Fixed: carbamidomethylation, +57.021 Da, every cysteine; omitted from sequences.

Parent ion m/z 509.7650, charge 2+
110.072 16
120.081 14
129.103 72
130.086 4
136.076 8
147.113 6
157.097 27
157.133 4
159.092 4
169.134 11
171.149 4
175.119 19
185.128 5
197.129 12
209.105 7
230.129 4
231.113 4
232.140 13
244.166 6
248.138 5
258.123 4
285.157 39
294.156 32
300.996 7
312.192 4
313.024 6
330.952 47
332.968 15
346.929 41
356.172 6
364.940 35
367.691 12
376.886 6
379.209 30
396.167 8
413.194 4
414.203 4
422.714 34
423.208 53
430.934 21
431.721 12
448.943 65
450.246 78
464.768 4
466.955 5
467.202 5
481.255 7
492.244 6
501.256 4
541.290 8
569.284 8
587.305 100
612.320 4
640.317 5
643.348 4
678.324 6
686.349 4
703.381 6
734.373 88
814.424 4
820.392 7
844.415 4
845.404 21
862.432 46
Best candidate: GVQFHAFGR [almost certain]
Modified residues: none | Calculated monoisotopic mass: 1017.5144 Da | Precursor mass error: +1.0 ppm | Matched intensity: 66% | Protein match: 116 kDa U5 small nuclear ribonucleoprotein component (EFTUD2, Q15029) | Protein positions: 487-495 | Order not fixed by the main ion series: none
Ions assigned:
immonium H 110.072
immonium F 120.081
a2 129.103
b2 157.097
y1 175.119
internal HA 209.105
y2 232.140
b3 285.157
y5^2+ 294.156
internal FHA 356.172
y6^2+ 367.691
y3 379.209
internal QFH 413.194
b8^2+ 422.714
y7-NH3^2+ 423.208
y7^2+ 431.721
y4 450.246
y8^2+ 481.255
p-NH3^2+ 501.256
a5 541.290
b5 569.284
y5 587.305
b6 640.317
y6 734.373
b8 844.415
y7-NH3 845.404
y7 862.432

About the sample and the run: This one is from Homo sapiens. MS/MS fragmentation: HCD.